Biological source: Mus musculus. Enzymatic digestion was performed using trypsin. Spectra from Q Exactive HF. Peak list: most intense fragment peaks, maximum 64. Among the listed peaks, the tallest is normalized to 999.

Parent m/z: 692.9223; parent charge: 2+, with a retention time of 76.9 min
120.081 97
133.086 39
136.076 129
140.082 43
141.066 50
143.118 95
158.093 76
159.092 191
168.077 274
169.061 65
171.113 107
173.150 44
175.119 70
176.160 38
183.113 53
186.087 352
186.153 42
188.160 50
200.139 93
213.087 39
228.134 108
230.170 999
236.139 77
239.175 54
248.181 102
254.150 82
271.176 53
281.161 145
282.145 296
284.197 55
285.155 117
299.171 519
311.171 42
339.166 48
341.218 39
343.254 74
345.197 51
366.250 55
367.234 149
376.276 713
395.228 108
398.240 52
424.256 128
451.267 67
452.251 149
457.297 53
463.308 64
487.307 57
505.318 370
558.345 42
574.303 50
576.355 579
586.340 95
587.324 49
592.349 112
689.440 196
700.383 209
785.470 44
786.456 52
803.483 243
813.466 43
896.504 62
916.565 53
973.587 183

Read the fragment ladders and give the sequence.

Precursor neutral mass is 1383.830 Da (m/z 692.9223, charge state 2+).

y series read C-terminus first; origin at water plus a proton (19.018):
y1 376.276: +357.258 = K(+229.16)
y2 505.318: +129.042 = E
y3 576.355: +71.037 = A
y4 689.440: +113.085 = L/I
y5 803.483: +114.043 = N
y6 916.565: +113.082 = L/I
y7 973.587: +57.022 = G
Interval from the last y ion to the full peptide (MH+): 411.25 = a gap (residues unknown)

b ladder (N-terminus first), start = proton (1.007):
b2 186.087: +185.080 = possibly A + N, or G + Q
b3 299.171: +113.084 = L/I

Between the cleavages of b 299.171 and y 973.587, by the precursor mass: 113.09 = L/I

Result: [185.080]LLGLNLAEK[TMT6plex], incomplete where a mass is shown. Each L may be isoleucine.

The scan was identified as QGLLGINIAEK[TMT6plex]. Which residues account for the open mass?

QG accounts for the 185.080 gap (calc. 185.080).
Peptide mass: 1383.829 Da (calculated).

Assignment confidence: near certain, 99%
Peak identities:
143.12  int. GL-CO
158.09  a2
168.08  b2-H2O
169.06  b2-NH3
171.11  int. GL
186.09  b2
200.14  int. IN-CO
228.13  int. IN
230.17  intact tag
271.18  a3
281.16  b3-H2O
282.15  b3-NH3
284.20  int. GLL
285.16  int. GIN
299.17  b3
341.22  int. INI
376.28  y1
395.23  b4-NH3
398.24  int. LGIN
451.27  b5-H2O
452.25  b5-NH3
487.31  y2-H2O
505.32  y2
558.35  y3-H2O
576.36  y3
689.44  y4
785.47  y5-H2O
786.46  y5-NH3
803.48  y5
916.57  y6
973.59  y7